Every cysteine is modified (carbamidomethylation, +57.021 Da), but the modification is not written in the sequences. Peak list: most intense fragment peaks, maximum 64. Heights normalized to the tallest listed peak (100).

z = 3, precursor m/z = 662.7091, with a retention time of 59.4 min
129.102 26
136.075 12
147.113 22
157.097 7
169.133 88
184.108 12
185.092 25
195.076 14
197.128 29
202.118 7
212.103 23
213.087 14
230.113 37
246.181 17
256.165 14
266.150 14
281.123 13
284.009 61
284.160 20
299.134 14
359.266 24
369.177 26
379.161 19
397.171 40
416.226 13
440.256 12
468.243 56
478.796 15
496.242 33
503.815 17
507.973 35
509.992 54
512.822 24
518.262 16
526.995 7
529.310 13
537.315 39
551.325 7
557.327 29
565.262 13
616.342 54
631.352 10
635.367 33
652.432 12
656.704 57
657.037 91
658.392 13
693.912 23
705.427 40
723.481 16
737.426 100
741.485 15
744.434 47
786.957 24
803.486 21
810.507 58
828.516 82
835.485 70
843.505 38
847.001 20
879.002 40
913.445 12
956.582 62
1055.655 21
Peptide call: QTSPVSAM[+15.9949]LVLVKSLSGPR (confidence 99%)
Modifications: oxidation on M8 | Monoisotopic mass: 1985.0979 Da | Bond coverage: 13 of 18 | Source protein: EGF-containing fibulin-like extracellular matrix protein 1 (EFEMP1, Q12805) | Protein positions: 441-459 | Taxon: Homo sapiens | Precursor neutral mass: 1985.105 Da | Order not fixed by the main ion series: Q1-T2, M8-L9, S16-R19
Peaks accounted for: 157.097: int SP-CO, 169.133: int PV-CO, 185.092: int SP, 197.128: int PV, 202.118: a2, 212.103: b2-H2O, 213.087: b2-NH3, 230.113: b2, 266.150: int SPV-H2O, 284.160: int SPV, 299.134: b3-H2O, 397.171: b4-NH3, 416.226: y4, 478.796: y9++, 496.242: b5-NH3, 529.310: y5, 557.327: y16+++, 616.342: y6, 656.704: prec-H2O+++, 657.037: prec-NH3+++, 658.392: y12++, 693.912: y13++, 705.427: y14-CH4SO++, 737.426: y14++, 744.434: y7, 786.957: y15++, 803.486: y16-CH4SO++, 835.485: y16++, 843.505: y8, 847.001: y17-CH4SO++, 879.002: y17++, 913.445: b9-H2O, 956.582: y9, 1055.655: y10

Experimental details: The sample was taken from Homo sapiens. The digest was prepared with trypsin. Fragmentation technique: HCD.